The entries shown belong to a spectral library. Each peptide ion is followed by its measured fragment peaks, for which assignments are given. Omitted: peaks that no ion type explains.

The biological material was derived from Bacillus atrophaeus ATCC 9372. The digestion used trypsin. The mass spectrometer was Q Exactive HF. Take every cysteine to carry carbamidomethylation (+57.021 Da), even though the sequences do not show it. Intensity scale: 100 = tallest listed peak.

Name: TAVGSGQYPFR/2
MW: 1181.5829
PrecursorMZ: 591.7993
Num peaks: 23
101.071 11 imm. Q
120.081 7 imm. F
129.102 16 internal VG-CO
136.076 12 imm. Y
145.061 4 internal GS
145.097 49 a2
157.096 7 internal VG
171.112 5 internal AV
173.092 82 b2
175.119 16 y1
272.161 6 b3
402.213 7 y3-NH3
419.239 27 y3
496.754 4 y9-H2O²⁺
582.301 20 y4
583.284 9 precursor-NH3²⁺
710.362 5 y5
767.384 20 y6
854.410 22 y7
893.429 6 y8-H2O
894.413 5 y8-NH3
911.434 100 y8
1010.506 33 y9
How sure: 99%